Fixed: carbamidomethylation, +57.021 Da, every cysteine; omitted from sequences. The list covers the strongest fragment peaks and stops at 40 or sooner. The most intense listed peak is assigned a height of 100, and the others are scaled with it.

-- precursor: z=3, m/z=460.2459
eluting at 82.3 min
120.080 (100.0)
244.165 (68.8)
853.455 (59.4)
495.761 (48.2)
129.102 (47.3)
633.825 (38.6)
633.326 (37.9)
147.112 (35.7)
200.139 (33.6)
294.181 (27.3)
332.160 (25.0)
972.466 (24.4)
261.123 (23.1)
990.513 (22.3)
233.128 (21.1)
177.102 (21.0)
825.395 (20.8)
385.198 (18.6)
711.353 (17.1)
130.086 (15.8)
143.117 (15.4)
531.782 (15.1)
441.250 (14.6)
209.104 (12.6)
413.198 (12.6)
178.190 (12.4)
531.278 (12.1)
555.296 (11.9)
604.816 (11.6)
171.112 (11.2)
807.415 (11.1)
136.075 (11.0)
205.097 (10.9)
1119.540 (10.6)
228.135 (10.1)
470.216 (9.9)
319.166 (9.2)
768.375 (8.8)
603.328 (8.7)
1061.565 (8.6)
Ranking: {"IGFAHGQINFFK": "firm, 99%"}
Molecular formula: C67H95N17O15
Precursor mass error: -2.5 ppm
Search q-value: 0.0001
Source protein: DCC-interacting protein 13-beta (APPL2, Q8NEU8)
Residues: 201-212
Organism: Homo sapiens
Order not shown by the fragments: G6-Q7
Fragment assignments: 120.080 [immonium F]; 129.102 [y1-H2O]; 130.086 [y1-NH3]; 143.117 [a2]; 147.112 [y1]; 171.112 [b2]; 177.102 [internal GF-CO]; 200.139 [internal IN-CO]; 205.097 [internal GF]; 209.104 [internal AH]; 228.135 [internal IN]; 294.181 [y2]; 441.250 [y3]; 495.761 [y8^2]; 531.278 [y9^2]; 531.782 [y9^2 13C]; 555.296 [y4]; 604.816 [y10^2]; 633.326 [y11^2]; 633.825 [y11^2 13C]; 711.353 [b7]; 807.415 [b8-NH3]; 853.455 [y7]; 990.513 [y8]; 1061.565 [y9]

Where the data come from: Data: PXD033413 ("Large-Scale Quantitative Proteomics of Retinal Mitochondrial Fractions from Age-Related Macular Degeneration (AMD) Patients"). The material is from Homo sapiens. Experimental condition: material: retinal pigment epithelium, organelle-enriched fraction; clinical group: early AMD (Minnesota Grading System stage 2). The proteins underwent trypsin digestion. The measurements were made on Orbitrap Fusion Lumos.